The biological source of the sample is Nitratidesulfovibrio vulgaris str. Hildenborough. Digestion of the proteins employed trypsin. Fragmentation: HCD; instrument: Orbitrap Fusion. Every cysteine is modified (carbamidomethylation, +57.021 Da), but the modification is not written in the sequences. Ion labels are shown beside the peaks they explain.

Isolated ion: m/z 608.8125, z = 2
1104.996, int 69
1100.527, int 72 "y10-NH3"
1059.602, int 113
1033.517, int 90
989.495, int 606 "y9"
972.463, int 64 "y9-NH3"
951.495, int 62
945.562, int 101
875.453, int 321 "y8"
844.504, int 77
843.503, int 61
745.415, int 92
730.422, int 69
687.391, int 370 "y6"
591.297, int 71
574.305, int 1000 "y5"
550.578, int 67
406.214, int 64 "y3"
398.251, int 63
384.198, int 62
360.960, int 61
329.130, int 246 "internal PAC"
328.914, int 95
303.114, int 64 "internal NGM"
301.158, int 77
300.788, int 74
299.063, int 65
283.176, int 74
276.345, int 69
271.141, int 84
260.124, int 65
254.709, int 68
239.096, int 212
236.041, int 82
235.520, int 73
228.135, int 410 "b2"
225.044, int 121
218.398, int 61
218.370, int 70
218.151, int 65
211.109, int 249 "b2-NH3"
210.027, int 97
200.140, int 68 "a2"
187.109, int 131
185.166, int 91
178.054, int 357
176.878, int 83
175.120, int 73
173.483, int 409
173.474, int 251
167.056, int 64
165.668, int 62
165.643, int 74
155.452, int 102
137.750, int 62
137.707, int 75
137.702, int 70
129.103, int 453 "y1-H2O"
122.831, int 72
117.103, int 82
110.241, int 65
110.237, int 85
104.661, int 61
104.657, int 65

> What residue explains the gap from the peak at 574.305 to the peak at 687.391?
The step is 113.086; leucine or isoleucine (L/I) has residue mass 113.084 and matches it.

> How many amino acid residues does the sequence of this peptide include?
Residue count: 11.

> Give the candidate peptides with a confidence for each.
VQNGMLPACVK
ID confidence: 99%